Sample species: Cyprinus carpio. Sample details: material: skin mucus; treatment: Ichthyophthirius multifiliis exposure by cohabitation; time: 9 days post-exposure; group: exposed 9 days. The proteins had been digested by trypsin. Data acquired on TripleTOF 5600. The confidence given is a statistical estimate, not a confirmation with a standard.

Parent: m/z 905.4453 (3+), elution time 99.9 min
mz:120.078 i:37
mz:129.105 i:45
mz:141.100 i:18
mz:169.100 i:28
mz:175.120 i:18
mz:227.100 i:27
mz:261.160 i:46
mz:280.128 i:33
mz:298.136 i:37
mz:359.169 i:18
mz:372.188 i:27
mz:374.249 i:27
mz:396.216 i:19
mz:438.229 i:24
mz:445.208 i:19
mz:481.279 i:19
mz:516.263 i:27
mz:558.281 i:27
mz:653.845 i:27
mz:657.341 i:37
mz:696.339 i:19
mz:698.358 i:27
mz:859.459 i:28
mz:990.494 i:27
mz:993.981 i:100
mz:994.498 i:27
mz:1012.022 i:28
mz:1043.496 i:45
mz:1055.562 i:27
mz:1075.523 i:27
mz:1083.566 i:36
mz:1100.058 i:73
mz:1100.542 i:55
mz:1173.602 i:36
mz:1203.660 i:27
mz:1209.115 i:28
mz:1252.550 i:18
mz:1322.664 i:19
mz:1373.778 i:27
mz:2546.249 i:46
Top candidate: APEAFLVYC(+57.02)EIDSFGRGWTVLQR
Posterior probability: 90%
Precursor error: -6.7 ppm | Share of listed intensity explained: 48% | Observed mass: 2713.314 Da | Order not fixed by the main ion series: A1-P2, Y8-D12, S13-Q22
What each peak is: y1+ +R 175.120 | y11++ 653.845 | y16++ 993.981 | y17++ +V 1043.496 | y18++ +L 1100.058 | y19++ +F 1173.602 | y20++ +A 1209.115 | y21+ +E 2546.249 | b2+ +AP 169.100 | b3+ +E 298.136 | y9-NH3+ 1055.562 | b3-H2O+ 280.128 | a2+ 141.100 | int. FL 261.160 | int. PEAF 445.208 | immonium F 120.078